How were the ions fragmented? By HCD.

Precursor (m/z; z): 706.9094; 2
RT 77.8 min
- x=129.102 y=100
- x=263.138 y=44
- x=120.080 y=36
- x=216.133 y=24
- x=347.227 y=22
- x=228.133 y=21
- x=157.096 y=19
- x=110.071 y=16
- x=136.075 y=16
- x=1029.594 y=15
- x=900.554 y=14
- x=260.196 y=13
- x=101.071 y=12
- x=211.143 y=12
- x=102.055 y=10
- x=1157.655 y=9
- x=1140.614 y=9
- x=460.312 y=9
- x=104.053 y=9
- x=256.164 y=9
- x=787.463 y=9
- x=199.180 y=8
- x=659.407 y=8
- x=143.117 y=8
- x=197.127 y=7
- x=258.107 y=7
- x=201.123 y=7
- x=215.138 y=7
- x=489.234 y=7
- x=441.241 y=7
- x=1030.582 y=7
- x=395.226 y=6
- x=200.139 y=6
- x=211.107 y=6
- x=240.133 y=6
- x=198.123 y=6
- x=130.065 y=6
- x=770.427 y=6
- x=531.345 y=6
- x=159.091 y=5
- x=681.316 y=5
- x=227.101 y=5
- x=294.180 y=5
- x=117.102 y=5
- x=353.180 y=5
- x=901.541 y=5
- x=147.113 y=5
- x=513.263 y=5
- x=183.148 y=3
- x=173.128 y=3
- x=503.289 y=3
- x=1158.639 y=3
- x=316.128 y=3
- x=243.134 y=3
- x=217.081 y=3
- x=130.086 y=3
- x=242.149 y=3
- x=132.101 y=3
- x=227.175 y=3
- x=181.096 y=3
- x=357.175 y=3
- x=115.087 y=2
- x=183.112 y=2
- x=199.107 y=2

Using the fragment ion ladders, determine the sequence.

With m/z 706.9094 and charge 2+, the precursor has a neutral mass of 1411.804 Da.

Reading the y ions from the C-terminus, with water plus a proton (19.018) as the start:
y1 132.101: +113.083 = L/I
y2 260.196: +128.095 = K
y3 347.227: +87.031 = S
y4 460.312: +113.085 = L/I
y5 531.345: +71.033 = A
y6 659.407: +128.062 = Q
y7 787.463: +128.056 = Q
y8 900.554: +113.091 = L/I
y9 1029.594: +129.040 = E
y10 1157.655: +128.061 = Q
Delta (MH+ - last y): 255.16 = a gap that could be R + V

b series from the N-terminal end, starting value H+ (1.007):
b? 157.096: +156.089 = a gap that could be R, or G + V
b? 256.164: +99.068 = V
b? 513.263: +257.099 = a gap that could be A + W, or C(+57.02) + P, or E + Q

So far the sequence reads [156.089 Da]VQELQQALSKL, with masses in place of the unread parts. L is written for L/I.

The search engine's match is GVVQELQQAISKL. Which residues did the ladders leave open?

GV weighs 156.090, for the gap of 156.089.
The peptide's calculated mass is 1411.803 Da.

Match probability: 99%
Peak identities:
129.102	a2
347.227	y3
157.096	b2
1029.594	y9
900.554	y8
260.196	y2
101.071	immonium Q
102.055	immonium E
1157.655	y10
1140.614	y10-17
460.312	y4
256.164	b3
787.463	y7
659.407	y6
441.241	internal LQQA
531.345	y5
513.263	b5
132.101	y1
357.175	internal VQE